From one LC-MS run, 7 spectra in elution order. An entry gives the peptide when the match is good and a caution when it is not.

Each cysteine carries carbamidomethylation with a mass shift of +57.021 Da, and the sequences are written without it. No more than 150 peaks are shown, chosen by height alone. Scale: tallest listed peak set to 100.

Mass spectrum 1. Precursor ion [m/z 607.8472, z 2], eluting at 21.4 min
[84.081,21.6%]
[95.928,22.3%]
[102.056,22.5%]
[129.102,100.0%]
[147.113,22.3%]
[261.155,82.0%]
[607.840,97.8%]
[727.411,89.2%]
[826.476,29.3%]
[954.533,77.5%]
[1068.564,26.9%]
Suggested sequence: RLIQSEVQNK (90%)
Explained intensity: 75%
Marked peaks: 129.102: y1-H2O+, 727.411: b6+, 261.155: y2+, 954.533: b8+, 826.476: b7+, 102.056: imm. E, 147.113: y1+, 84.081: imm. K-NH3

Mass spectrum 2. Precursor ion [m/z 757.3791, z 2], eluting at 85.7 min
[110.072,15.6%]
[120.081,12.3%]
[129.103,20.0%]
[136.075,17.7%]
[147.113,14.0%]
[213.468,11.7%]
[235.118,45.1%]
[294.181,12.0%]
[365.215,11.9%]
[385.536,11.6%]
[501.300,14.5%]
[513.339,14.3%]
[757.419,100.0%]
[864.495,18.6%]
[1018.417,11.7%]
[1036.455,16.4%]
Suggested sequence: HPDANDPFAALAFK (90%)
Explained intensity: 48%; From protein: Elongation factor G (fusA, A0A4Y4B0X9)
Marked peaks: 235.118: b2+, 129.103: y1-H2O+, 864.495: y8+, 1036.455: b10+, 110.072: imm. H, 147.113: y1+, 120.081: imm. F, 294.181: y2+, 365.215: y3+

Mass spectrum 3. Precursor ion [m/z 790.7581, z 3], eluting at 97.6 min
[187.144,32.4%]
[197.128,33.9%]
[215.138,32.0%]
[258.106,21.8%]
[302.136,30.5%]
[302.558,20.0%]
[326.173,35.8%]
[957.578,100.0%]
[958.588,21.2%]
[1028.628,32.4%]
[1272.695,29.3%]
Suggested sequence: LTEALGEAVDVEDAPTVIRFPK (60%); alternatively anything else (40%)
Marked peaks: 957.578: y8+, 326.173: b3-H2O+, 197.128: b2-H2O+, 1028.628: y9+, 187.144: a2+, 215.138: b2+, 302.136: int(TEA), 1272.695: y11+, 258.106: int(GEA), 958.588: y8+ iso1

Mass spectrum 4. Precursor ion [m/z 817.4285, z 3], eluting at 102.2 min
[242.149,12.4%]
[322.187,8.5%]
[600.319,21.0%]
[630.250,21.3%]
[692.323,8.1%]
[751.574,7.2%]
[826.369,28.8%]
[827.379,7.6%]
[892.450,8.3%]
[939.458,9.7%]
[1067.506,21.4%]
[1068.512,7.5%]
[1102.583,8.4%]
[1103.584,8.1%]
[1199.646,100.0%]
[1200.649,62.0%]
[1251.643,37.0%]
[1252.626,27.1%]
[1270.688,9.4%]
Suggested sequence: ADDRGDPVIQLAPPLTVGPSEFR (90%)
Explained intensity: 92%
Marked peaks: 1199.646: y11+, 1200.649: y11+ iso1, 1251.643: b12+, 826.369: b8+, 1067.506: b10+, 630.250: b6+, 600.319: y11++, 242.149: int(IQ), 939.458: b9+, 1270.688: y12+, 322.187: y2+, 1102.583: y10+, 892.450: y8+, 1103.584: y10+ iso1, 692.323: y6+, 827.379: b8+ iso1, 1068.512: b10+ iso1

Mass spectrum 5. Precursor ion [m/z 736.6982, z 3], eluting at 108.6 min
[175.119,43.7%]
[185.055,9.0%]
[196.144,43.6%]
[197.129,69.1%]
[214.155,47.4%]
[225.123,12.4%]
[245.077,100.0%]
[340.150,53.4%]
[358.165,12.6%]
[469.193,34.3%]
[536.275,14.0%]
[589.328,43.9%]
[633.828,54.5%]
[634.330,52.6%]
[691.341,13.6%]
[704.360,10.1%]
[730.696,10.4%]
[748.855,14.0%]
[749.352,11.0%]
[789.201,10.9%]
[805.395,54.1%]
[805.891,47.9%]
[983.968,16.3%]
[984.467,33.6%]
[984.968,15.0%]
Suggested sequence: QLDEIIDDARTFSDTIAER (90%)
Explained intensity: 81%
Marked peaks: 245.077: int(DE), 633.828: y11++, 805.395: y14++, 340.150: b3-NH3+, 634.330: y11++ iso1, 805.891: y14++ iso1, 214.155: a2+, 589.328: y5+, 175.119: y1+, 469.193: b4-NH3+, 984.467: y17++ iso1, 983.968: y17++, 984.968: y17++ iso2, 748.855: y13++, 691.341: y12++, 225.123: b2-NH3+, 749.352: y13++ iso1, 730.696: p-H2O+++, 704.360: y6+

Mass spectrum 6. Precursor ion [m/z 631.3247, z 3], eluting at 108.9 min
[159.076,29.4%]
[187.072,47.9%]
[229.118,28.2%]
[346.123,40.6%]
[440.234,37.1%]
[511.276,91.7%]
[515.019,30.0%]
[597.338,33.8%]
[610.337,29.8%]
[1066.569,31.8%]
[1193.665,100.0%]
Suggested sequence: GEDPTLAAAVEDLVAGHAR (90%)
Explained intensity: 59%
Marked peaks: 511.276: y5+, 187.072: b2+, 440.234: y4+, 1066.569: y10+, 610.337: y6+, 159.076: a2+, 229.118: int(VE)

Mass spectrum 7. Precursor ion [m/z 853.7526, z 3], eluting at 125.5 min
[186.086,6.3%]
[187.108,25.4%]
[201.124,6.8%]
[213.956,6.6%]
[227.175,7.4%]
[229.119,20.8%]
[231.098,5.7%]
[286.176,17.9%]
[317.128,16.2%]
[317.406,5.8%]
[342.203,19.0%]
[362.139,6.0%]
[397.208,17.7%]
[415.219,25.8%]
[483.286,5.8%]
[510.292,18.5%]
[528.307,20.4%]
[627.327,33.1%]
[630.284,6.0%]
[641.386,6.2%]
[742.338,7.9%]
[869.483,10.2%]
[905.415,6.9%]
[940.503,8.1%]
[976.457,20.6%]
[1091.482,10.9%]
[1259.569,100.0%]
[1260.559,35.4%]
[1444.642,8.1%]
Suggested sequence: SVVELILTEMGQPADAYDHVTDR (99%)
Explained intensity: 85%
Marked peaks: 1259.569: y11+, 627.327: y5+, 415.219: b4+, 187.108: b2+, 229.119: int(VE), 976.457: y8+, 528.307: b5+, 342.203: int(VEL), 510.292: b5-H2O+, 286.176: b3+, 397.208: b4-H2O+, 317.128: int(MGQ), 1091.482: y9+, 1444.642: y13+, 742.338: y6+, 227.175: int(LI), 905.415: y7+, 201.124: int(VT), 186.086: int(GQ), 641.386: b6+, 630.284: y11++, 362.139: int(TEM), 231.098: int(TE)

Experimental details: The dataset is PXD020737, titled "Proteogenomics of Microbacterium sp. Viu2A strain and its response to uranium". Biological source: Microbacterium sp. Sample conditions: strain: Viu2A. Proteins were proteolysed with trypsin. Measurements were performed with Q Exactive HF as the instrument.